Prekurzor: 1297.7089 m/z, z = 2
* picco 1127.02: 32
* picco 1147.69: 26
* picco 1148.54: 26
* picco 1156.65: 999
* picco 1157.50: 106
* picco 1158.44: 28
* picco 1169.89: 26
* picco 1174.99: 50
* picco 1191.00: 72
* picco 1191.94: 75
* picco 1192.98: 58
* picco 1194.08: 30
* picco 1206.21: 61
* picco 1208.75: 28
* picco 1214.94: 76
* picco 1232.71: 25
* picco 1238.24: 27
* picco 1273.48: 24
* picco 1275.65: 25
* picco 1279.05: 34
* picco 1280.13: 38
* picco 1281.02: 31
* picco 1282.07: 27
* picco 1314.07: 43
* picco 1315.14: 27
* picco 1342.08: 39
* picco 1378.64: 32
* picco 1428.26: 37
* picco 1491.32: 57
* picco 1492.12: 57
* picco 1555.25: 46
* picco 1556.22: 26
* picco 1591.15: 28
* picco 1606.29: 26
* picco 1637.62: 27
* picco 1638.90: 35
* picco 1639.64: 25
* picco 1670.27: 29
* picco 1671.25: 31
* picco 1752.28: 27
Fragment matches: 1214.94 is y10+; 1314.07 is y11+; 1315.14 is y11+ isotope; 1555.25 is y14+; 1556.22 is y14+ isotope; 1591.15 is b16-NH3+; 1670.27 is y15+; 1671.25 is y15+ isotope; 1752.28 is y16-NH3+
Possible sequences: {"LAVPPYANVDGAIVNLQDEILTIR": 0.60}

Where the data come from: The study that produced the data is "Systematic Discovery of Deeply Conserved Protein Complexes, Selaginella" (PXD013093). Organism: Selaginella moellendorffii. Recorded for this sample: run type: fraction series; material: green tissue; extract: native protein extract, size exclusion chromatography; fraction: SEC fraction 20. Protease: trypsin. Instrument = Orbitrap Fusion Lumos. The fragment scans are low resolution (about ±0.5 m/z).